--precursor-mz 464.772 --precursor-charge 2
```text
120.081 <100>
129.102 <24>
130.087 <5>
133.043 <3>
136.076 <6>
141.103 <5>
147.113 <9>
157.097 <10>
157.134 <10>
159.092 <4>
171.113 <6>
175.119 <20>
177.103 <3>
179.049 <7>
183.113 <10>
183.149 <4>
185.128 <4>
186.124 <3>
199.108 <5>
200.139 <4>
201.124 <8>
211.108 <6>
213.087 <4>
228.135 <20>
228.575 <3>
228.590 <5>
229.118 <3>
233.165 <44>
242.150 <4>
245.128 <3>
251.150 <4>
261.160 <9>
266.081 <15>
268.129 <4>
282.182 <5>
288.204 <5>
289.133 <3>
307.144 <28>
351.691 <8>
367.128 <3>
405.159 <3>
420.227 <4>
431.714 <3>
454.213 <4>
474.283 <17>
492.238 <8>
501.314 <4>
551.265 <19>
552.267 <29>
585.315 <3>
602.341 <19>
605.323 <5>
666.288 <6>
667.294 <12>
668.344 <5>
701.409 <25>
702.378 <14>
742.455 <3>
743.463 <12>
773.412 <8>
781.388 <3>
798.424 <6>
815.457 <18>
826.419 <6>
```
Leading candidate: LNVQWLR (prob. 0.99)
Chemical formula: C43H69N13O10 | Observed mass: 927.529 Da | Order taken from the database: none
Fragment matches:
701.409  y5
228.135  b2
175.119  y1
602.341  y4
815.457  y6
474.283  y3
211.108  b2-17
798.424  y6-17
288.204  y2
200.139  a2
159.092  W immonium
585.315  y4-17

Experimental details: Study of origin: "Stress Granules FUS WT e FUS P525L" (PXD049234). Sample: Homo sapiens. Experimental condition: material: stress granule immunoprecipitate; genotype: FUS wild type; treatment: anti-GFP pull-down (GFP-G3BP1); stress: sodium arsenite 0.5 mM. The proteins underwent trypsin digestion. The fragmentation method was HCD, and the measurements were made on Orbitrap Exploris 480.